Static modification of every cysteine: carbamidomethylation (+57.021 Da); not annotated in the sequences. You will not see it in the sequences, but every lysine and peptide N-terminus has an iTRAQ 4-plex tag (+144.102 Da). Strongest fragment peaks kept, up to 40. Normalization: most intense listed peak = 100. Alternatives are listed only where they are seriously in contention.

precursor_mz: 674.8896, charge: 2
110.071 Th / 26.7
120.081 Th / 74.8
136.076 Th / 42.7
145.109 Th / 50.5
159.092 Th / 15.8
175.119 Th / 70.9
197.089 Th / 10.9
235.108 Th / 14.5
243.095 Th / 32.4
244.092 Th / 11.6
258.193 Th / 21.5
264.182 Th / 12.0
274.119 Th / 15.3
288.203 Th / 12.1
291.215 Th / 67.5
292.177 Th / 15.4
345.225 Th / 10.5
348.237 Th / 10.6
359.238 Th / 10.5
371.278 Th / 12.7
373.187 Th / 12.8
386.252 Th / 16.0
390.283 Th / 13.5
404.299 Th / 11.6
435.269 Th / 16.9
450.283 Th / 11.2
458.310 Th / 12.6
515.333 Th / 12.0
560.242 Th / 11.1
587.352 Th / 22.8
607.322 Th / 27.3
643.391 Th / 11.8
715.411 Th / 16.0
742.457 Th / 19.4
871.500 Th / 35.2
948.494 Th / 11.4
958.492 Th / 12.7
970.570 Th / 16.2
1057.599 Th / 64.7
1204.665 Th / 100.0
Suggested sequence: FSVEVQNLLR, 0.99
Modified residues: only the fixed ones | Elemental formula: C58[13C]3H101N16[15N]O17 | Explained intensity: 45% | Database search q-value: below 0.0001 | Organism: Mus musculus | Neutral mass: 1347.765 Da | Residues whose order the peaks leave open: none
Peak identities: 120.081 imm F, 145.109 cleaved tag, 175.119 y1, 264.182 a1, 288.203 y2, 292.177 b1, 450.283 a3, 515.333 y4, 607.322 b4, 643.391 y5, 742.457 y6, 871.500 y7, 948.494 b7, 970.570 y8, 1057.599 y9

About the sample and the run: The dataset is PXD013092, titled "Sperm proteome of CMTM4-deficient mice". The sample is from Mus musculus. Recorded for this sample: material: sperm; itraq mix: Cmtm4 knockout and wild type. Digested with trypsin. What were the spectra measured on? Q Exactive.